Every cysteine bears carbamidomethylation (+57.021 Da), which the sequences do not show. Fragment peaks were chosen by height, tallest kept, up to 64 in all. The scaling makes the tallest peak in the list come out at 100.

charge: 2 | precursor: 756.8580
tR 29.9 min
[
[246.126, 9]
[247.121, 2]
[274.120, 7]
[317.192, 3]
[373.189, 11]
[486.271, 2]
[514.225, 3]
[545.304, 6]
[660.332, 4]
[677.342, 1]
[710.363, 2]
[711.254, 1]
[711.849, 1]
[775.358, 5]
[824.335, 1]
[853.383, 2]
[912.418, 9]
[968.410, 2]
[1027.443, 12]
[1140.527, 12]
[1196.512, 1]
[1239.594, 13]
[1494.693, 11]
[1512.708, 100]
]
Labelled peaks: 1512.708 is p+ | 1239.594 is y11+ | 1140.527 is y10+ | 1027.443 is y9+ | 373.189 is b3+ | 912.418 is y8+ | 246.126 is a2+ | 274.120 is b2+ | 545.304 is y5+ | 775.358 is y7+ | 660.332 is y6+ | 317.192 is y3+ | 514.225 is y9++ | 486.271 is b4+ | 968.410 is b8+ | 853.383 is b7+ | 1196.512 is b10+
Matches:
1. CLVLDHDDLDAAR, 99%
Modified residues: only the fixed ones
Calculated monoisotopic mass: 1511.7038 Da
Mass error: -1.6 ppm
Explained intensity: 91%
From protein: YbjN domain-containing protein (CCNA_00867, A0A0H3C5S4)
Taxon: Caulobacter vibrioides
Stretches of unproven order: C1-L2, L9-D10, A11-R13

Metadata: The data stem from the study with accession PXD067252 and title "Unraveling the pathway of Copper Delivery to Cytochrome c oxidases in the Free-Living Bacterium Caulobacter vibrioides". Sample from Caulobacter vibrioides NA1000. Enzyme: trypsin. The mass spectrometer used for acquisition was timsTOF Pro.